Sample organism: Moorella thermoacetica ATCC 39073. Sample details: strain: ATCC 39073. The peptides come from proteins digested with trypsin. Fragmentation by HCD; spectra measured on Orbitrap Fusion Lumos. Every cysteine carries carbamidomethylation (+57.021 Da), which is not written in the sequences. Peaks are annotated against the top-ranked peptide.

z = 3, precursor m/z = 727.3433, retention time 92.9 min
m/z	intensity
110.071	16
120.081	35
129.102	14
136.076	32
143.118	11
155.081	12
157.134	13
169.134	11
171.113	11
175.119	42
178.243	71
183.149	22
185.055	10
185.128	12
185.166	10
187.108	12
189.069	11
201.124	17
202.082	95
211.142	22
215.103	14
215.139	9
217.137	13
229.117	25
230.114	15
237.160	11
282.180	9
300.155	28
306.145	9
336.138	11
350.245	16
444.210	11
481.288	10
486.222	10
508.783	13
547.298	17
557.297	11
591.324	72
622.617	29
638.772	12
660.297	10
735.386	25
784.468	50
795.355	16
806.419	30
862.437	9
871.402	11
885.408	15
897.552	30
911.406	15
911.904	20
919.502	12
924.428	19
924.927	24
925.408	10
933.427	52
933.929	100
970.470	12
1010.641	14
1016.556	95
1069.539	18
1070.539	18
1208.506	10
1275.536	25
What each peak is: 175.119 = y1; 591.324 = y5; 862.437 = y8; 933.427 = y17 2+; 202.082 = b2; 486.222 = b9 2+; 795.355 = b15 2+; 924.428 = y17-H2O 2+; 924.927 = y17-NH3 2+; 185.055 = b2-NH3; 282.180 = IPA internal; 110.071 = imm. H; 120.081 = imm. F; 933.929 = y17 2+ 13C
Peptide call: SNIPALAEHAFEGVDPTFAR with a calcium ion in place of two protons (+37.947 Da) (unlocalised), 40%
Neutral mass: 2179.008 Da